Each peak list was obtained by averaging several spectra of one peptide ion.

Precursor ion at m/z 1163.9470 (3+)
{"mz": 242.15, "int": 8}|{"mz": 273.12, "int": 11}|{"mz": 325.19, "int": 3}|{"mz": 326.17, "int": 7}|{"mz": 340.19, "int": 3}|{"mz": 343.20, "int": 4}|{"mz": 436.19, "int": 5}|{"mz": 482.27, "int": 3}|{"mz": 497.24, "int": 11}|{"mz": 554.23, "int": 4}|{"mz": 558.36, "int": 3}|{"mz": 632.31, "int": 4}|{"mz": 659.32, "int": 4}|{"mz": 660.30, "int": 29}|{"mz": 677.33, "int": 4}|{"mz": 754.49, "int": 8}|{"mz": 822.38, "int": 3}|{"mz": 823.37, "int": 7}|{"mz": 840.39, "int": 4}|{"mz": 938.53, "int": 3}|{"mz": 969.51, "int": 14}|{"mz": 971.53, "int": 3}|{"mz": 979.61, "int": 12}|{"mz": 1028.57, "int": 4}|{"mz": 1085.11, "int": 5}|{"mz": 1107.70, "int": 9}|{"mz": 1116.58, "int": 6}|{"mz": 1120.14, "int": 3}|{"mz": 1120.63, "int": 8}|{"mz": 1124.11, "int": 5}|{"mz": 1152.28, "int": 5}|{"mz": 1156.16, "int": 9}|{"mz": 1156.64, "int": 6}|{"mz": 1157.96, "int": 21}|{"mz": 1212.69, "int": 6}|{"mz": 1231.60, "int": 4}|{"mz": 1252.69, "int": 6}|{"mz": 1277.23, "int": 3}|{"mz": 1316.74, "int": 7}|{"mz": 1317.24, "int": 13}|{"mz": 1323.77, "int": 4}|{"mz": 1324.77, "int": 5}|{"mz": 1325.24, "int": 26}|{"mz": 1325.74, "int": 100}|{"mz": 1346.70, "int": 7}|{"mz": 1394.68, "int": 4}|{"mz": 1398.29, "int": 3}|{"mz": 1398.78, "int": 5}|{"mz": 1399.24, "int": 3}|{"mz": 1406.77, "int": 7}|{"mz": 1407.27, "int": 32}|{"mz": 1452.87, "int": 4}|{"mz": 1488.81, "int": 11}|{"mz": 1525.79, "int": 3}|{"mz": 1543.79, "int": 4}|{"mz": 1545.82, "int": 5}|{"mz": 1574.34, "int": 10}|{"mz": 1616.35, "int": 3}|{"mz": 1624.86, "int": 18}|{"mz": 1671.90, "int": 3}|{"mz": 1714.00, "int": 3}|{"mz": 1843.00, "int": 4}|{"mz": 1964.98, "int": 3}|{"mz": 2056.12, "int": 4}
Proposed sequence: QITGNYYPELAALNVEN(+0.98)FKTDKPQPVNALLK (confidence 95%)
PTMs: deamidation on N17; Calculated mass: 3488.8191 Da; Protein: Outer membrane protein TolC (tolC, P02930); Position in protein: 206-236; Protein's organism: Escherichia coli; Stretches of unproven order: Q1-I2, N17-K19, T20-D21, P23-Q24, P25-V26, N27-K31
What each peak is:
m/z 242.15: b2
m/z 273.12: internal TGN
m/z 325.19: b3-H2O
m/z 326.17: b3-NH3
m/z 340.19: internal PEL
m/z 343.20: b3
m/z 436.19: internal TGNY
m/z 482.27: internal PELAA
m/z 497.24: b5-NH3
m/z 558.36: y5
m/z 659.32: b6-H2O
m/z 660.30: b6-NH3
m/z 677.33: b6
m/z 754.49: y7
m/z 822.38: b7-H2O
m/z 823.37: b7-NH3
m/z 840.39: b7
m/z 971.53: y17^2
m/z 979.61: y9
m/z 1028.57: y18^2
m/z 1085.11: y19^2
m/z 1107.70: y10
m/z 1120.63: y20^2
m/z 1156.16: y21^2
m/z 1156.64: y21^2 M+1
m/z 1157.96: p-H2O^3
m/z 1212.69: y22^2
m/z 1277.23: y23^2
m/z 1316.74: y24-H2O^2
m/z 1317.24: y24-NH3^2
m/z 1323.77: y12
m/z 1324.77: y12 M+1
m/z 1325.74: y24^2
m/z 1398.29: y25-H2O^2
m/z 1398.78: y25-NH3^2
m/z 1407.27: y25^2
m/z 1488.81: y26^2
m/z 1545.82: y27^2
m/z 1574.34: y28^2
m/z 1616.35: y29-NH3^2
m/z 1624.86: y29^2
m/z 1714.00: y15
m/z 1843.00: y16
m/z 2056.12: y18

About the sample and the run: The sample analysed here came from Escherichia coli. Fragmented by HCD.